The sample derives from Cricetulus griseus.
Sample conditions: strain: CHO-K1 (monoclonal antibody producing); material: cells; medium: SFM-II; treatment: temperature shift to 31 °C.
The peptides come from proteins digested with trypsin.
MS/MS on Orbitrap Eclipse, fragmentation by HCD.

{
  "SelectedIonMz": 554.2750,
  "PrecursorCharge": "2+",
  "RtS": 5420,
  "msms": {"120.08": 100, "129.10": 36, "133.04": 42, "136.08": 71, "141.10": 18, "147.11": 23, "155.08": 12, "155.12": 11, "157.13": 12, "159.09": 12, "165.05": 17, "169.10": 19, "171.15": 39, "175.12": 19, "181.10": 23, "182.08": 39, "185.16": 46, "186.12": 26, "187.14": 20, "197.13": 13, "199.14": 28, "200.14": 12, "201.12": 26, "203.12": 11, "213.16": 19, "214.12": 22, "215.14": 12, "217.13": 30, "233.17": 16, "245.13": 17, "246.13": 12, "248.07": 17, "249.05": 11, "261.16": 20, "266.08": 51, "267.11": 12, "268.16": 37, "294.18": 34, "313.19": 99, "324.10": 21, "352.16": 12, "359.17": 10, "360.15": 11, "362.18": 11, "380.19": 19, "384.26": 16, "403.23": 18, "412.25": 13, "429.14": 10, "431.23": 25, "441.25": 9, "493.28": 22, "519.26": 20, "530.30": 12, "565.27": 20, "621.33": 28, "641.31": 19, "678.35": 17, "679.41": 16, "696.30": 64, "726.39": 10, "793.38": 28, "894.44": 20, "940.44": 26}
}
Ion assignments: 133.04 = immonium C(cam); 136.08 = immonium Y; 171.15 = a2; 199.14 = b2; 248.07 = y2-H2O; 266.08 = y2; 268.16 = internal-PGL; 313.19 = b3; 384.26 = a4; 412.25 = b4; 431.23 = internal-PGLY; 679.41 = b7; 696.30 = y6
Leading candidate: VVNVPGLYC[Carbamidomethyl]S (confidence 99%)
Formula: C49H78N12O15S
Error: -6.8 ppm
Bond coverage: 5 of 9
Cleavage: one end was not made by the enzyme